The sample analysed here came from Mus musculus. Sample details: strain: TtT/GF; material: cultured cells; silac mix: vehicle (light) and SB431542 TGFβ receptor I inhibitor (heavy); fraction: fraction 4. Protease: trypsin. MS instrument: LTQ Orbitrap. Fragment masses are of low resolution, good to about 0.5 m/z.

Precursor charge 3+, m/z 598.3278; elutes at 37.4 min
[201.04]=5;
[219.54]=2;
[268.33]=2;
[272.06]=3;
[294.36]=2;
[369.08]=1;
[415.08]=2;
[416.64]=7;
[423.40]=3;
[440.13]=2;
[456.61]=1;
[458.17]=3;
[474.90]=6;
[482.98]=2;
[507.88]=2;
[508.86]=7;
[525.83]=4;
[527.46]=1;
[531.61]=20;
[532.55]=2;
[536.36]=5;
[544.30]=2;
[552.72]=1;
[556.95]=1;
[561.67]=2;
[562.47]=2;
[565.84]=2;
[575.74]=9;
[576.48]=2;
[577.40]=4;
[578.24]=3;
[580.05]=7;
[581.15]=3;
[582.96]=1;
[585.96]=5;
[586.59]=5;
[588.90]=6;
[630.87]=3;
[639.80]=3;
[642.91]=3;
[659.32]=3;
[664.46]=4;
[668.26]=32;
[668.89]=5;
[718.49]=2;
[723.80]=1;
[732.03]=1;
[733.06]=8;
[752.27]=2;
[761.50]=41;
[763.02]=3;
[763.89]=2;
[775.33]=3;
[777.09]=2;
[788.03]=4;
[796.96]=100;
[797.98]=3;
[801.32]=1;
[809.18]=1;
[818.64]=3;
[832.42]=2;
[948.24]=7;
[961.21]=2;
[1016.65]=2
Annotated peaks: [(294.36, "y2+ +LR[+6.0201]"), (423.40, "y3+ +E"), (536.36, "y4+ +L"), (664.46, "y5+ +Q"), (832.42, "y7+ +PA"), (1016.65, "y9+ +PS"), (508.86, "y9++"), (575.74, "y10++ +K[+6.0201]"), (639.80, "y11++ +Q"), (668.26, "y12++ +G"), (733.06, "y13++ +E"), (761.50, "y14++ +G"), (796.96, "y15++ +A"), (531.61, "y15+++"), (201.04, "b2+ +AE"), (272.06, "b3+ +A"), (458.17, "b5+ +GE")]
Ranking:
#1 AEAGEGQK[+6.0201]PSPAQLELR[+6.0201] - high, 99%
Molecular formula: C63[13C]12H125N23O27
Intensity explained: 65%
Protein: Pyridoxal kinase (Pdxk, Q8K183)
Location: 276-292
Organism: Mus musculus
Observed mass: 1791.962 Da